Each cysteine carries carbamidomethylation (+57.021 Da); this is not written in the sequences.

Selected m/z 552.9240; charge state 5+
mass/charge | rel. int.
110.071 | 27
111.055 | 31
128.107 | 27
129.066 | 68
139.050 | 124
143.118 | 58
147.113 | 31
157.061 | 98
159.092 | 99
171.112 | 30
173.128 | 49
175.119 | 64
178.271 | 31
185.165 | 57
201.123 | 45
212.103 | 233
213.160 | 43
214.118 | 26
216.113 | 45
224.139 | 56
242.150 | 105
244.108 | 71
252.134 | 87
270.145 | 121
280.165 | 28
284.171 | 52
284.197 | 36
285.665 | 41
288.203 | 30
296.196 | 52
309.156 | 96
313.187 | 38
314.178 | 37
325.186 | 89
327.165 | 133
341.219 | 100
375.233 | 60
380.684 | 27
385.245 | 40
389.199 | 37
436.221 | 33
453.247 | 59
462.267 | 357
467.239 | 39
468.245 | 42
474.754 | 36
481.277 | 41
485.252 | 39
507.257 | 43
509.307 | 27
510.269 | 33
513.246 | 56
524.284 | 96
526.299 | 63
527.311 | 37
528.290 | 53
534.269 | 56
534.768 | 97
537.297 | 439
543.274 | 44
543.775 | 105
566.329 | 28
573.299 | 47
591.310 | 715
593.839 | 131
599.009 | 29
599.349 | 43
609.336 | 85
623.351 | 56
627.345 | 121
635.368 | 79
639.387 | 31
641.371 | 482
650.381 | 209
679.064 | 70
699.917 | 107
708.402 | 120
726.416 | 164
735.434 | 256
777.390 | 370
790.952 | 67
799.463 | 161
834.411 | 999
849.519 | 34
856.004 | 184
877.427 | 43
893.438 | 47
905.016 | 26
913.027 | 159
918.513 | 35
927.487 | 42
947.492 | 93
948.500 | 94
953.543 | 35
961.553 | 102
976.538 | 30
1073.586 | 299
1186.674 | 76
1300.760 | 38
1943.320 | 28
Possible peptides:
* VTIAQGGVLPNIQAVLLPKKTE(-h2o)SHHK - very low
* VTIAQGGVLPNIQAVLLPKKTES(-h2o)HHK - very low
* VTIAQGGVLPNIQAVLLPKKT(-h2o)ESHHK - very low
Too few site-determining ions to place the modification firmly.
Observed mass: 2759.584 Da
Fragment matches (best match): 641.37 y_17+++, 537.30 y_9++, 1073.59 y_9, 735.43 y_13++, 650.38 y_11++, 856.00 y_15++, 726.42 b_8, 799.46 y_14++, 913.03 y_16++, 593.84 y_10++, 627.35 b_7, 708.40 b_8-H2O, 699.92 y_12++, 961.55 y_17++, 524.28 int(PNIQA), 325.19 int(LPN), 609.34 b_7-H2O, 1186.67 y_10, 679.06 y_18+++, 790.95 y_14-NH3++, 453.25 int(PNIQ), 623.35 int(PNIQAV), 528.29 y_9-H2O++, 296.20 b_3-H2O, 284.17 y_2, 173.13 a_2, 201.12 b_2, 599.35 a_7, 385.25 b_4, 313.19 int(IAQ), 284.20 int(AVL), 147.11 y_1, 976.54 y_8, 566.33 int(PKKTE(-h2o)), 110.07 immonium H, 214.12 int(GGV)

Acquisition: Derived from Homo sapiens. Cross-linking mass spectrometry of recombinant DNMT3A1 (residues 1-427) bound to H3Kc36me2-modified nucleosomes, to map the interfaces between the methyltransferase and the nucleosome. All runs come from one cross-linked complex and are repeat injections or replicates, with no condition groups. Sample conditions: material: recombinant DNMT3A1 (1-427) in complex with H3Kc36me2 nucleosomes; treatment: EDC/sulfo-NHS cross-linking; extract: gel bands above DNMT3A1 1-427, tryptic digest. The sample was digested using trypsin. Instrument: Orbitrap Fusion Lumos.